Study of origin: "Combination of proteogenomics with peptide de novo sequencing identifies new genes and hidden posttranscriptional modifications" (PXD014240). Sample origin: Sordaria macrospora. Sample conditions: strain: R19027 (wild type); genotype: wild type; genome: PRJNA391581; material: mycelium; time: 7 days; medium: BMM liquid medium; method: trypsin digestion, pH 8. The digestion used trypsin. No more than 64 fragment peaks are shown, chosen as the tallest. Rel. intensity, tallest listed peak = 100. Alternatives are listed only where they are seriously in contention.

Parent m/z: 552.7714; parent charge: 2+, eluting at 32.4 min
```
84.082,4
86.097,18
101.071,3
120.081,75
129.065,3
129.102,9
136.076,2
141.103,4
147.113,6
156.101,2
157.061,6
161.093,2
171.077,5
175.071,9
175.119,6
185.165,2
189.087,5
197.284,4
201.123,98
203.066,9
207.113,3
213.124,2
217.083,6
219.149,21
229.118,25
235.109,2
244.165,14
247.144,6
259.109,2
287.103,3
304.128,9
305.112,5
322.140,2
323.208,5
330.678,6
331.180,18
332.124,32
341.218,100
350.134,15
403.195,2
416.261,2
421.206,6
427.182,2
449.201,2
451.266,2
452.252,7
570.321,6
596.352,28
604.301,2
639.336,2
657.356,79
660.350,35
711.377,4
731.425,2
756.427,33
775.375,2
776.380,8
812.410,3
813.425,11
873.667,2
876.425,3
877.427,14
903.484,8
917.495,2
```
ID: DITDPM(+15.99)QLR - 0.99
Theoretical neutral mass: 1103.5281 Da
Mass error: +0.1 ppm
Explained intensity: 28%
Bonds covered: 5 of 8
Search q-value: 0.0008
Protein: Nucleoporin (SMACR_06686, A0A8S8ZEC8)
Position in protein: 768-776
Observed mass: 1103.528 Da
Residues the ladder does not order: D1-I2, P5-M6, Q7-L8
Fragment assignments:
201.123,a(2)
660.350,y(5)
596.352,y(5)-CH4SO
229.118,b(2)
86.097,Imm-L/I
330.678,y(5)^2
175.119,y(1)
711.377,y(6)-CH4SO
876.425,y(7)
101.071,Imm-Q
427.182,b(4)-H2O
416.261,y(3)
775.375,y(6)